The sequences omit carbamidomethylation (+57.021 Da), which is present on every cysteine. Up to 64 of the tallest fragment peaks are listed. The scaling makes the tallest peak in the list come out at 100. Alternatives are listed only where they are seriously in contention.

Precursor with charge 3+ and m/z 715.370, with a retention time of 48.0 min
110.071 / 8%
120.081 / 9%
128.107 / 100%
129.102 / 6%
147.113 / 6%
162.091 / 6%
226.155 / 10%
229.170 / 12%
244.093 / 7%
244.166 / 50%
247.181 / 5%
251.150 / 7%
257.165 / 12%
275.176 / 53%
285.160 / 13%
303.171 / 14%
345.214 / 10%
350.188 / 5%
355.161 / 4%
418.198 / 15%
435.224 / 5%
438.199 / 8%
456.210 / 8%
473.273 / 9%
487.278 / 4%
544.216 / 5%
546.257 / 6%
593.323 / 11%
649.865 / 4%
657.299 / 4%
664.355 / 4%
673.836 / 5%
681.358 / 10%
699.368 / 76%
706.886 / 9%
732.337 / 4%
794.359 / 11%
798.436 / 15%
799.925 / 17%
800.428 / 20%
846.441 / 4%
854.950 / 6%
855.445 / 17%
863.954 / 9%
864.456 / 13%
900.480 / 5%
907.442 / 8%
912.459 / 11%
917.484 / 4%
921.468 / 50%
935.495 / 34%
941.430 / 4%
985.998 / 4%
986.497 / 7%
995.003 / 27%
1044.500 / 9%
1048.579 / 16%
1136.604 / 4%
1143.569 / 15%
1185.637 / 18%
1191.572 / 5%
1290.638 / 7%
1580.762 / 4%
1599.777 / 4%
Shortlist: {"[Acetyl]-IFDQWNIHIHVPEGATPK": "80%"}
Fragment assignments: 128.107: a1 | 699.368: y7 | 275.176: a2 | 921.468: y16++ | 244.166: y2 | 935.495: y9 | 995.003: y17++ | 800.428: y14++ isotope | 1185.637: y11 | 799.925: y14++ | 855.445: y15-NH3++ | 1048.579: y10 | 418.198: b3 | 798.436: y8 | 303.171: b2 | 285.160: b2-H2O | 864.456: y15++ isotope | 593.323: y11++ | 912.459: y16-H2O++ | 345.214: y3 | 226.155: y2-H2O | 681.358: y7-H2O | 706.886: y13++ | 863.954: y15++ | 120.081: immonium F | 473.273: y5 | 110.071: immonium H | 456.210: internal-PEGAT | 244.093: internal-DQ | 251.150: internal-IH | 986.497: y17-NH3++ | 546.257: b4 | 147.113: y1 | 854.950: y15-H2O++ | 129.102: y1-H2O | 544.216: internal-DQWN | 673.836: b10++ | 350.188: y7++ | 917.484: y9-H2O | 649.865: y12++ | 355.161: internal-PEGA | 985.998: y17-H2O++ | 487.278: internal-HIHV | 732.337: b5

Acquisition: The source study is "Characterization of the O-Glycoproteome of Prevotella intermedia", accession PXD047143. The sample is from Prevotella intermedia ATCC 25611 = DSM 20706. Sample conditions: strain: ATCC 25611. The digesting enzyme was trypsin. Spectra were recorded on Orbitrap Fusion Lumos using HCD fragmentation.